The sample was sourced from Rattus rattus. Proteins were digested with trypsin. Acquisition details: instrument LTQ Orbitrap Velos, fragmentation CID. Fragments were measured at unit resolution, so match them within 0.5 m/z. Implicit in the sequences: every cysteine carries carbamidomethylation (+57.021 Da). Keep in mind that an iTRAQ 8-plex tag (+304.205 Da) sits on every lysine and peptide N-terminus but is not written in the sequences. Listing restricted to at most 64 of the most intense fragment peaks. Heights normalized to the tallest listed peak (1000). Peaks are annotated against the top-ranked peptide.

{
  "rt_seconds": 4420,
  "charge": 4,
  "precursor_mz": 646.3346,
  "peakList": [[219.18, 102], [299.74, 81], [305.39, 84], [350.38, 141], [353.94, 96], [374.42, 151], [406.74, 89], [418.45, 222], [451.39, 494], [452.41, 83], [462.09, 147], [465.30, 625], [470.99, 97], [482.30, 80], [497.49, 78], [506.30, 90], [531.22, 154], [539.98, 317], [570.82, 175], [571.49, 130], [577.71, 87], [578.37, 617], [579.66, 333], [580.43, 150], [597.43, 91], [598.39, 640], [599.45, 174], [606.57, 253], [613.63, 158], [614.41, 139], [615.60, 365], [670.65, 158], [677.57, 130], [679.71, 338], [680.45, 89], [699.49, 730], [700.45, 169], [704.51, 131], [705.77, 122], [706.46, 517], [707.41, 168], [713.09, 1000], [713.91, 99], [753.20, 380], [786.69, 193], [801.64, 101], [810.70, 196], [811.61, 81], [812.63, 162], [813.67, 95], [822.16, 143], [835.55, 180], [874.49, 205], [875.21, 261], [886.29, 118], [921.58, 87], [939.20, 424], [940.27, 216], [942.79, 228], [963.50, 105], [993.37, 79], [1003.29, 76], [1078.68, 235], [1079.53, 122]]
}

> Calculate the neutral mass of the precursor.
The calculation (m/z − 1.00728) × 4 returns 2581.309 Da.

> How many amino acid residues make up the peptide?
A total of 16 residues.

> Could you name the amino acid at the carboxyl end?
Lysine, K.

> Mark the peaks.
299.74 [y2++], 350.38 [y3++], 451.39 [y1+], 452.41 [y1+ isotope], 465.30 [b1+], 470.99 [y5++], 497.49 [y6-H2O++], 539.98 [b6++], 578.37 [b2+], 598.39 [y2+], 599.45 [y2+ isotope], 615.60 [y8++], 677.57 [b8++], 679.71 [y9++], 699.49 [y3+], 700.45 [y3+ isotope], 706.46 [b3+], 707.41 [b3+ isotope], 713.09 [b9++], 753.20 [y10++], 786.69 [b10++], 810.70 [y11++], 812.63 [y4+], 813.67 [y4+ isotope], 822.16 [b11++], 835.55 [b4+], 874.49 [y12++], 886.29 [b12++], 939.20 [y13++], 942.79 [b13++], 963.50 [b5+], 993.37 [b14++], 1003.29 [y14++], 1078.68 [b6+], 1079.53 [b6+ isotope]

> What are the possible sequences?
CIQEQDFQAFAQLTM[Oxidation]K
Chance of being right: 0.99

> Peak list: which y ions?
y1, y2, y3, y4, y5, y8, y9, y10, y11, y12, y13 and y14.

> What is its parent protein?
Diphosphomevalonate decarboxylase (Mvd, Q62967, Rattus norvegicus), residues 244 to 259.

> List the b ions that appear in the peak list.
b1, b2, b3, b4, b5, b6, b8, b9, b10, b11, b12, b13 and b14.

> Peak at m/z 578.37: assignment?
That's b2+ at m/z 578.37, in other words the first 2 residues (CI), charge 1+.